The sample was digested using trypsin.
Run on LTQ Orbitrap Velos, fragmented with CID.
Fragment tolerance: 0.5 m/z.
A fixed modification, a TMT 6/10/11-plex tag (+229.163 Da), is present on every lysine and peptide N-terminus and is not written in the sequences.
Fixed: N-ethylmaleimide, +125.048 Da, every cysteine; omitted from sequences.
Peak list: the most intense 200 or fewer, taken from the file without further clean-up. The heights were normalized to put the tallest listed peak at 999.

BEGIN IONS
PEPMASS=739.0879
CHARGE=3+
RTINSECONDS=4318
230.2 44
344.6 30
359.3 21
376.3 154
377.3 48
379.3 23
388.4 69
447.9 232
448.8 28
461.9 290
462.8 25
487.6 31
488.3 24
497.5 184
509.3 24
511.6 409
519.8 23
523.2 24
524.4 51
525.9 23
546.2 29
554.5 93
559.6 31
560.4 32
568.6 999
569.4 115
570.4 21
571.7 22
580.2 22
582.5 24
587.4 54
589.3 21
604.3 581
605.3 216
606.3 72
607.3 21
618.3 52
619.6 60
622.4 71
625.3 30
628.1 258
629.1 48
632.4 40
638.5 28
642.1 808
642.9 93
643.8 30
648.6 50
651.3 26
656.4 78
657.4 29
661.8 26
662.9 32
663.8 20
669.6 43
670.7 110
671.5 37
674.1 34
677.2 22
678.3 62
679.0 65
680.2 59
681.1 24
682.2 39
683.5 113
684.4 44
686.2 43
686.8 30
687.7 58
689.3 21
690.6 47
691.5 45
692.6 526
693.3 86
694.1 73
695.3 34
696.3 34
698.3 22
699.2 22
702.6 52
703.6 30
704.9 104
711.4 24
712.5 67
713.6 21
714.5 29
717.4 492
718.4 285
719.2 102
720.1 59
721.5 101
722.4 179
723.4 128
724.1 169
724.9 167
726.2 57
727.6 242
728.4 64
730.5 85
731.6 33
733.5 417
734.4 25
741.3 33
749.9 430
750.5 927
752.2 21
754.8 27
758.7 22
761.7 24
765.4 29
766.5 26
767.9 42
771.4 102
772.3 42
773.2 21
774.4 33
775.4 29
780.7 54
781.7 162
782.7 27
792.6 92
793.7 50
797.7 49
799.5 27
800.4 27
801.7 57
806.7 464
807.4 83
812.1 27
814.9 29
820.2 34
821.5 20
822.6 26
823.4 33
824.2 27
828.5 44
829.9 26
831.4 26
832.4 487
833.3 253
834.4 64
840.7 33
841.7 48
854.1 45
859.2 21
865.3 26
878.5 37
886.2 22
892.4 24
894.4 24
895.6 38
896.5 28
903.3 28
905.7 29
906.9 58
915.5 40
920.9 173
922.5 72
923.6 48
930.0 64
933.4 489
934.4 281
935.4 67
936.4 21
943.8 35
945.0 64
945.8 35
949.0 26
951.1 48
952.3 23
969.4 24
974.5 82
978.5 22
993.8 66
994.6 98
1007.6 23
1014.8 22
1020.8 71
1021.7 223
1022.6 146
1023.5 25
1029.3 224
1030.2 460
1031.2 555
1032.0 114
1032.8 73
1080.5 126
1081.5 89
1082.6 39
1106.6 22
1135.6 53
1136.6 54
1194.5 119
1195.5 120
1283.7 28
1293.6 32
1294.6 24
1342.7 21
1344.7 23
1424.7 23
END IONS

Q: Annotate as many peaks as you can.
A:
y1 +K	376.3
y2 +C	604.3
y3 +I	717.4
y4 +D	832.4
y5 +T	933.4
y6 +F	1080.5
y7 +N	1194.5
y8 +V	1293.6
b1 +K	587.4
b4 +TSF	922.5
b4++	461.9
b5 +V	1021.7
b5++	511.6
b6 +N	1135.6
b6++	568.6
b7++ +F	642.1
b8++ +T	692.6
b9++ +D	749.9
b10++ +I	806.7
b11++ +C	920.9
b8-H2O++	683.5
y1 isotope	377.3
y2 isotope	605.3
y3 isotope	718.4
y4 isotope	833.3
b4 isotope	923.6
y5 isotope	934.4
b5 isotope	1022.6
y6 isotope	1081.5
y8 isotope	1294.6

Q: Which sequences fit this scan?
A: KTSFVNFTDICK
Confidence in the match: 99%
Other possibilities: none